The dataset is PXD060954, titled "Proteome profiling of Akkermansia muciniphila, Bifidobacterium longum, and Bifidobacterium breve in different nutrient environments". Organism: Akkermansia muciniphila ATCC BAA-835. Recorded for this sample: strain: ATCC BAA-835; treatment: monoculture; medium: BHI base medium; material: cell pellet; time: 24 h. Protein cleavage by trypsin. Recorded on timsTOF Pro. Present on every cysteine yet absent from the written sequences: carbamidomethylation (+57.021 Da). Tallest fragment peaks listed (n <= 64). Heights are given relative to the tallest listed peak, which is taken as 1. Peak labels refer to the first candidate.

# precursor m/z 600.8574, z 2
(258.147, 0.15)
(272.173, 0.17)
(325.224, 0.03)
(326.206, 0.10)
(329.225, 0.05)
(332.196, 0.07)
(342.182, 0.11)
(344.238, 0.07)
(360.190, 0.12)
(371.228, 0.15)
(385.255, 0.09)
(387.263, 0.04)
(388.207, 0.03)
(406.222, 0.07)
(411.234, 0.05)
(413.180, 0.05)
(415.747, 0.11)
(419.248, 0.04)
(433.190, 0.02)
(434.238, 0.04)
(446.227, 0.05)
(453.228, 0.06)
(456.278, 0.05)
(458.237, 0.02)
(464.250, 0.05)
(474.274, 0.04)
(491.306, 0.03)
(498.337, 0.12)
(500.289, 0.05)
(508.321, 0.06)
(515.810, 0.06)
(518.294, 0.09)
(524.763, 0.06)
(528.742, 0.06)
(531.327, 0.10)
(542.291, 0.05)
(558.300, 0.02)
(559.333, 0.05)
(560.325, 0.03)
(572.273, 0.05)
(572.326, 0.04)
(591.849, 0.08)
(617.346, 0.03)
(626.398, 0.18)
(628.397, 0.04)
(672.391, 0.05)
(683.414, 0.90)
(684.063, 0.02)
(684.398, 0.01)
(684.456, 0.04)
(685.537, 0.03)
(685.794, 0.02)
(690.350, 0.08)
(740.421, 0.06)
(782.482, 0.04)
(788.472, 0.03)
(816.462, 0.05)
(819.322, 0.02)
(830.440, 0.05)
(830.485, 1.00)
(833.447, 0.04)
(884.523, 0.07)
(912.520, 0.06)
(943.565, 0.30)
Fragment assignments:
ion	m/z
y2 +PR	272.173
y3 +I	385.255
y4 +L	498.337
y5 +Q	626.398
y6 +G	683.414
y7 +F	830.485
y7 2+	415.747
y8 +L	943.565
b3 +GSL	258.147
b4 +L	371.228
b5 +F	518.294
b8 +GQL	816.462
b5-H2O	500.289
b9-NH3	912.520
precursor-H2O 2+	591.849
Best candidate: GSLLFGQLIPR - 0.99
Theoretical neutral mass: 1199.7026 Da; Error: -2.0 ppm; Explained intensity: 59%; Backbone bonds with an ion: 7 of 10; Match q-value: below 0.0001; Source protein: HNH Cas9-type domain-containing protein (Amuc_2010, B2UP49); Position in protein: 255-265; Species: Akkermansia muciniphila; Precursor neutral mass: 1199.700 Da